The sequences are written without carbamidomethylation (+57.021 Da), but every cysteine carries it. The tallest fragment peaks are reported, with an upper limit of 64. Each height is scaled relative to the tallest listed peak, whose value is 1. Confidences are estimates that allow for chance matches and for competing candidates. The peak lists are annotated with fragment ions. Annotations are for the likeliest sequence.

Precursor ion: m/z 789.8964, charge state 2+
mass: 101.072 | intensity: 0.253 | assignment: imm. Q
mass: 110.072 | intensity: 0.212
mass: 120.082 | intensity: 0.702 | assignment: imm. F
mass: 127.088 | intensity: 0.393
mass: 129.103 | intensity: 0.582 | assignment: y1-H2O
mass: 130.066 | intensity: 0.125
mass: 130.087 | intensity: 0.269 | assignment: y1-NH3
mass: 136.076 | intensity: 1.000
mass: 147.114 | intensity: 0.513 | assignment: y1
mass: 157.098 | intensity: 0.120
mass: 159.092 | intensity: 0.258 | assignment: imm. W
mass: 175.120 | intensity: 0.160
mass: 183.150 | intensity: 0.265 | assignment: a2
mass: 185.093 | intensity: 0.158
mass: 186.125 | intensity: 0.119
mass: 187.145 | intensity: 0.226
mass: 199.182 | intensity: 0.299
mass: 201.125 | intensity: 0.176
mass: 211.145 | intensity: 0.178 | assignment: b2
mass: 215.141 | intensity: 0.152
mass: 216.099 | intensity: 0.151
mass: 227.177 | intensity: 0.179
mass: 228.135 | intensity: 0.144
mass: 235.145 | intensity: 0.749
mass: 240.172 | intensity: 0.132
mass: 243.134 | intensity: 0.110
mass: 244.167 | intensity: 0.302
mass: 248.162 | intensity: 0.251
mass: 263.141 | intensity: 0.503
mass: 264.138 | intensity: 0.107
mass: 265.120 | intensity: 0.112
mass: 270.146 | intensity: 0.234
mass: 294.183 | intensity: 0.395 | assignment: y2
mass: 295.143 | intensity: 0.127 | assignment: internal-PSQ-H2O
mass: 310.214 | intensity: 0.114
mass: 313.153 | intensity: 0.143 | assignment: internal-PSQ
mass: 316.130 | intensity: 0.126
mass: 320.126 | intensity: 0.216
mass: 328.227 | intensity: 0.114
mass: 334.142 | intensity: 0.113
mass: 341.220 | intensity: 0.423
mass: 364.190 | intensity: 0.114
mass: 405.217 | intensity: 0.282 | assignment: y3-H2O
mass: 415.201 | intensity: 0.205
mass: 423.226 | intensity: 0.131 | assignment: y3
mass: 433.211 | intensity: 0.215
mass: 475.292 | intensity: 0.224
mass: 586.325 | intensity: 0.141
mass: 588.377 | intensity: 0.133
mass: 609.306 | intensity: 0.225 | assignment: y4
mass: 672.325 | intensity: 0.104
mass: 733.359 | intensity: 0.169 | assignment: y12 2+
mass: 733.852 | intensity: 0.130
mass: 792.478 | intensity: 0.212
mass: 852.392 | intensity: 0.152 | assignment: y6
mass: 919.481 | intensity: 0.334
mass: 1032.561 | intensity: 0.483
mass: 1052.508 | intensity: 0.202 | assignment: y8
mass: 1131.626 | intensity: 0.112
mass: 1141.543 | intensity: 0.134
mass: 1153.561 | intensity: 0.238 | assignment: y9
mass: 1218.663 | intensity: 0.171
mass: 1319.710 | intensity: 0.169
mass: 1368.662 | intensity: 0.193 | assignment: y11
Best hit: LPSQTSINEWEFK
Estimated confidence: confident
Chemical formula: C72H107N17O23 | Monoisotopic mass: 1577.7726 Da | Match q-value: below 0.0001 | Precursor neutral mass: 1577.778 Da

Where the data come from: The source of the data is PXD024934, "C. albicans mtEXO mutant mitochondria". Origin (species): Candida albicans. Experimental condition: material: isolated mitochondria; extract: FASP trypsin digest. The proteins had been digested by trypsin. Spectra from LTQ Orbitrap Elite, fragmentation method HCD.